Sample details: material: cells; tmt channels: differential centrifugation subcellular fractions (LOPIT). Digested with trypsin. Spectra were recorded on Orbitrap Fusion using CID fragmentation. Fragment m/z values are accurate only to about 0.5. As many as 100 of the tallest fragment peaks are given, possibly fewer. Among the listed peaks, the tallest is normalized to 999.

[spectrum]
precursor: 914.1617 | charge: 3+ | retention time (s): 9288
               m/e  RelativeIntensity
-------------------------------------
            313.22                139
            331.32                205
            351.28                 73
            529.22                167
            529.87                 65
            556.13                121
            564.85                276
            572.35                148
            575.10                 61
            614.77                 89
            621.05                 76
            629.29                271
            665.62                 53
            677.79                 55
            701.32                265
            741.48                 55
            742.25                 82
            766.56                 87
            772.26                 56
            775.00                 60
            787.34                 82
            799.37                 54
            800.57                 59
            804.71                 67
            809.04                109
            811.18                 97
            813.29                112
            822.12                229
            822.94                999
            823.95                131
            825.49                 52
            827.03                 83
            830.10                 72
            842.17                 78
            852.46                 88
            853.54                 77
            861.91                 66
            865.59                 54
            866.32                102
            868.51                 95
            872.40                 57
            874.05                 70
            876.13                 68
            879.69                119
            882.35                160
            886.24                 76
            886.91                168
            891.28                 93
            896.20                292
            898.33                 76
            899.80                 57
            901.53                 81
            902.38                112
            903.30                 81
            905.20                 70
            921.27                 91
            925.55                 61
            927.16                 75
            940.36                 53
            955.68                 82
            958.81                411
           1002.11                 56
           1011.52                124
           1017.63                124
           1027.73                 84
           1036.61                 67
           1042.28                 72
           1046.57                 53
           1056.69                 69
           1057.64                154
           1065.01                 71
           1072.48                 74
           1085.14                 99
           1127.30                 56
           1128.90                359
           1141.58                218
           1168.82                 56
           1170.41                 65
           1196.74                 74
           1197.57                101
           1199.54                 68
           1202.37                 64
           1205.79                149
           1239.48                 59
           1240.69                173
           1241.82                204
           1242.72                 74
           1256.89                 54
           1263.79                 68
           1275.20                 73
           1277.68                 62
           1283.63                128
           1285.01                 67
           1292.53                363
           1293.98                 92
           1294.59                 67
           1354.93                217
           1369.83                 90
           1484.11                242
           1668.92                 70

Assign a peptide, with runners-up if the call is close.
(tmt)-TQLEEQVALLEGQIAALEEDRR
Probability: 0.99

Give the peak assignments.
629.29 -> y11++, 1085.14 -> y19++, 1141.58 -> y20++, 572.35 -> b3, 701.32 -> b4, 958.81 -> b6, 1057.64 -> b7, 1128.90 -> b8, 1241.82 -> b9, 1354.93 -> b10, 1484.11 -> b11, 1668.92 -> b13, 927.16 -> b15++, 1283.63 -> b21++, 313.22 -> y2-H2O, 800.57 -> y6-NH3, 1240.69 -> y11-NH3, 331.32 -> y2 or b1, 1205.79 -> y21++ or b20++, 1242.72 -> b9 M+1

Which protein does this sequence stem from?
CCDC77 protein (PAPYR_1818, A0ABQ8UTF5), residues 243 to 264.

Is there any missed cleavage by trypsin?
Missed cleavages: 1; C-terminal to R21.